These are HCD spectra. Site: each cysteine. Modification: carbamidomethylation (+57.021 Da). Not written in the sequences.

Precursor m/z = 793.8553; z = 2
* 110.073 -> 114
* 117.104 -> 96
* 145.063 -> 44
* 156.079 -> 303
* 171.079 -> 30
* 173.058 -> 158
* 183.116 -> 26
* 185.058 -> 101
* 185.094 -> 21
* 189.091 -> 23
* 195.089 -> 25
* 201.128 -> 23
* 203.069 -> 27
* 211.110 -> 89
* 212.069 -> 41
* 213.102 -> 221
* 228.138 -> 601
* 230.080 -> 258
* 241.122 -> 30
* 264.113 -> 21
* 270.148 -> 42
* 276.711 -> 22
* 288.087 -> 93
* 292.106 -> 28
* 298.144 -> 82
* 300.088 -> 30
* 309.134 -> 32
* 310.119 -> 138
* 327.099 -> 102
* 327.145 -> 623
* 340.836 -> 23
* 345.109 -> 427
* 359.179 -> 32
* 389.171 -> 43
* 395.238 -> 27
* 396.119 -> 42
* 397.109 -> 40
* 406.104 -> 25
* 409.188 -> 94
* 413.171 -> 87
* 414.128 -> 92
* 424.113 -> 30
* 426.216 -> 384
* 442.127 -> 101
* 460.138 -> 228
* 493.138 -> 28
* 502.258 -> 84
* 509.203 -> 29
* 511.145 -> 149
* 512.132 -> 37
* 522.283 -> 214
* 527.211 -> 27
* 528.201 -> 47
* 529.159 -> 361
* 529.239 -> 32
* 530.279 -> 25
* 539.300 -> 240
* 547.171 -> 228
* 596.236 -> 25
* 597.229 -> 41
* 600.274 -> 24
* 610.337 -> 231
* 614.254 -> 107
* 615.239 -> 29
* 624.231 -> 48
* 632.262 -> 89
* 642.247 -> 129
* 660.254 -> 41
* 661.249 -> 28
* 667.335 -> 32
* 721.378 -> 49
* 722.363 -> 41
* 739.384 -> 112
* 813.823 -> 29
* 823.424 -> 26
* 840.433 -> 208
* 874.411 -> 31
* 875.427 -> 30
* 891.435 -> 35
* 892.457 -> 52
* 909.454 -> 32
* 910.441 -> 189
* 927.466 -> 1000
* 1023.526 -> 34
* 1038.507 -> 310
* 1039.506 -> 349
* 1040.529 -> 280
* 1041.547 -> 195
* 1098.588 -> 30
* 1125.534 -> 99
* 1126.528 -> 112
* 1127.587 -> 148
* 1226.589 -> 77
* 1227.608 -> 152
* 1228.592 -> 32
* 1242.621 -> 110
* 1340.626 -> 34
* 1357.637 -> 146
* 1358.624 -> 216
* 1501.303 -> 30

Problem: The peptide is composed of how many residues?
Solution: 16 amino acid residues.

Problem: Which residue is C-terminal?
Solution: Histidine, symbol H.

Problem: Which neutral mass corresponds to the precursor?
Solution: Neutral mass: 1585.696 Da; formula: (m/z − 1.00728) × 2.

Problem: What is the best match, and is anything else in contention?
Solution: DGGDDSISTEALVNGH
P(correct): 99%

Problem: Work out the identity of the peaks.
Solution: immonium H 110.073; a2 145.063; y1 156.079; int(ST-H2O) 171.079; b2 173.058; int(SI-H2O) 183.116; int(DS-H2O) 185.058; int(ST) 189.091; y2-H2O 195.089; int(SI) 201.128; int(DS) 203.069; b3-H2O 212.069; y2 213.102; b3 230.080; int(GDD) 288.087; y3-H2O 309.134; y3-NH3 310.119; b4-H2O 327.099; y3 327.145; b4 345.109; int(STEA) 389.171; y4-NH3 409.188; y4 426.216; b5-H2O 442.127; b5 460.138; b6-H2O 529.159; y5 539.300; b6 547.171; y6 610.337; a7 632.262; b7-H2O 642.247; b7 660.254; y7-H2O 721.378; y7-NH3 722.363; y7 739.384; y8 840.433; y9-H2O 909.454; y9-NH3 910.441; y9 927.466; y10-NH3 1023.526; y11 1127.587; y12 1242.621; y13-NH3 1340.626; y13 1357.637

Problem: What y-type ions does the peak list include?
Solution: y1, y2, y3, y4, y5, y6, y7, y8, y9, y11, y12 and y13.

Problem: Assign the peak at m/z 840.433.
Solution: m/z 840.433 = y8; the last 8 residues (TEALVNGH), charge 1+.

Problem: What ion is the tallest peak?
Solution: The m/z 927.466 peak is y9, meaning the last 9 residues (STEALVNGH), charge 1+.

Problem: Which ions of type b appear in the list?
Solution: b2, b3, b4, b5, b6 and b7.